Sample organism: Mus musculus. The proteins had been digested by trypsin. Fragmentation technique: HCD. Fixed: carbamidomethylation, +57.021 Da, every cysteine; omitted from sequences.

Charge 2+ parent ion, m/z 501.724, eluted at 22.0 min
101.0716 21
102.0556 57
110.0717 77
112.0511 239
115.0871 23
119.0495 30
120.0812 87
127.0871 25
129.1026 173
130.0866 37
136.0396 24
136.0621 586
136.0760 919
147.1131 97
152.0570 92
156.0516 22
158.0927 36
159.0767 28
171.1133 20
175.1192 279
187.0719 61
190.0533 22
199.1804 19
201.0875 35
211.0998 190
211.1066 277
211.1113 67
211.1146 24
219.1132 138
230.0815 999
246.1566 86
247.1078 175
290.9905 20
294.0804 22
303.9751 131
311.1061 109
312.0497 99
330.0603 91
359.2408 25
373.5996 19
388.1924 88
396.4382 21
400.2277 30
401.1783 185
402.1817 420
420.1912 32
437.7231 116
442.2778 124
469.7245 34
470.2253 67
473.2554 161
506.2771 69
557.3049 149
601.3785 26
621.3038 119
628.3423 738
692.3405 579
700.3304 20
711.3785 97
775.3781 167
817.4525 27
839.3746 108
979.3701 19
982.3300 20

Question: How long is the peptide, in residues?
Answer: A total of 8 residues.

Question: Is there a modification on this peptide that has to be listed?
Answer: Reportable modification: yes; oxidation on M2 and oxidation on M5.

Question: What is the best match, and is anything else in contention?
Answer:
#1 YM[+15.9949]ADM[+15.9949]IAR (99%)

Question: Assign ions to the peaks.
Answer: 136.0760 -> imm(Y); 158.0927 -> y1-NH3+; 175.1192 -> y1+; 246.1566 -> y2+; 247.1078 -> b2-CH4SO+; 311.1061 -> b2+; 359.2408 -> y3+; 388.1924 -> y7-CH4SO++; 420.1912 -> y7++; 442.2778 -> y4-CH4SO+; 469.7245 -> precursor-CH4SO++; 506.2771 -> y4+; 557.3049 -> y5-CH4SO+; 621.3038 -> y5+; 628.3423 -> y6-CH4SO+; 692.3405 -> y6+; 775.3781 -> y7-CH4SO+; 839.3746 -> y7+